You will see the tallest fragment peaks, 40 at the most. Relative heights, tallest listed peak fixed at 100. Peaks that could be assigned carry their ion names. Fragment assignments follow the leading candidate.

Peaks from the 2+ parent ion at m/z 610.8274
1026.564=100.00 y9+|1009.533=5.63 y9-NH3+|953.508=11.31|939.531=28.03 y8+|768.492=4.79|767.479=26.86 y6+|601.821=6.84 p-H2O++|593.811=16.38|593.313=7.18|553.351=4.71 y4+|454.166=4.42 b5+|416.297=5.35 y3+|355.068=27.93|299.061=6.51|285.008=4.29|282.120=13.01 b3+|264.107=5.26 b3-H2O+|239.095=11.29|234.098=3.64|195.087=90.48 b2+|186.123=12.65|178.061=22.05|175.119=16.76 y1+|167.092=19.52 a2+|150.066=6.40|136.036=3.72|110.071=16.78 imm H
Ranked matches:
* GHSGDLTHLKR | very high, 99%
Elemental formula: C51H85N19O16; Error: -1.6 ppm; Share of listed intensity explained: 71%; Precursor neutral mass: 1219.640 Da; Order not fixed by the main ion series: G1-H2, G4-D5, L6-T7, L9-K10

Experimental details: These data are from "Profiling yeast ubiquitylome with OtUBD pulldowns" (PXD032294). Species of origin: Saccharomyces cerevisiae. The study tests an affinity resin built from a high-affinity ubiquitin-binding domain (OtUBD) for enriching ubiquitylated proteins from budding yeast lysates. One experiment compares OtUBD resin with a control resin under native and denaturing lysis. A second compares OtUBD-enriched ubiquitylomes of wild-type yeast with E3 ligase deletion strains (bre1Δ, pib1Δ) by label-free quantitation. The sample: material: whole cell lysate, affinity pulldown eluate; medium: YPD; time: mid-exponential phase. The sample was digested using trypsin. Instrument: Q Exactive.